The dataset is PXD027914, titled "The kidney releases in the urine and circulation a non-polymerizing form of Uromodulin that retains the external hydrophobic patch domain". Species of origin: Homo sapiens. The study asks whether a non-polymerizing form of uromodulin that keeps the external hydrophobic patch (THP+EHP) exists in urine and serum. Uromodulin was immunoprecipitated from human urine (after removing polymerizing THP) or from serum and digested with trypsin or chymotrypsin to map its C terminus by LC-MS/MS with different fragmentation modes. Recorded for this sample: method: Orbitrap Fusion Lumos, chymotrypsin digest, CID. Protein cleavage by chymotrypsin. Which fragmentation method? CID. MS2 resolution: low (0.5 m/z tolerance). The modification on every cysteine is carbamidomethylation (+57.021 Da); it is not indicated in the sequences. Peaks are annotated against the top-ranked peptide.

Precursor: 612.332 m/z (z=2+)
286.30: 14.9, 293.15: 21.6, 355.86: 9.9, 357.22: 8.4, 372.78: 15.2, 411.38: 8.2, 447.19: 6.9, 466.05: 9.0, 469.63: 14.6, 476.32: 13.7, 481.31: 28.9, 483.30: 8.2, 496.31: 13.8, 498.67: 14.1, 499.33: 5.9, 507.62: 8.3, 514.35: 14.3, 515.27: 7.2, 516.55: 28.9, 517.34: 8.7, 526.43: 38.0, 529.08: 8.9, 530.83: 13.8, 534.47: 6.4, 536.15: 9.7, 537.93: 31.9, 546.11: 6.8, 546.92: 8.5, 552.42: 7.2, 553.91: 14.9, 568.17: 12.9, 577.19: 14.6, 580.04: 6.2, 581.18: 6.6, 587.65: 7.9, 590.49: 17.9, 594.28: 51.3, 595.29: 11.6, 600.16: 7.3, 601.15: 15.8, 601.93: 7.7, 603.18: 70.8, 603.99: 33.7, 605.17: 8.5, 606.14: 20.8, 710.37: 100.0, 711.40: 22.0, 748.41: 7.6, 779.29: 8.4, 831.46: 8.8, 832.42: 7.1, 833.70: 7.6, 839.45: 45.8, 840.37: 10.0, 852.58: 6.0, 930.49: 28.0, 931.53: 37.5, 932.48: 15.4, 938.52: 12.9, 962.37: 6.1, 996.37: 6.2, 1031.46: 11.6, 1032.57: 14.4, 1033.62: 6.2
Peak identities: 710.37 [y6]; 603.18 [prec-H2O^2]; 839.45 [y7]; 526.43 [y9^2]; 537.93 [b10^2]; 711.40 [y6 M+1]; 286.30 [b3]; 514.35 [b5]; 496.31 [b5-H2O]; 476.32 [y4]; 938.52 [y8]; 840.37 [y7 M+1]; 355.86 [y6^2]; 357.22 [a4]; 748.41 [b7]
Best match: TALVEPHGRIM, 99%
Modified residues: none
Chemical formula: C53H90N16O15S
Bond coverage: 6 of 10
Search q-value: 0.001
Source protein: Serine hydroxymethyltransferase, cytosolic (SHMT1, P34896)
Residues: 129-139
Cleavage: one end was not made by the enzyme
Order not shown by the fragments: T1-A2, P6-H7, G8-I10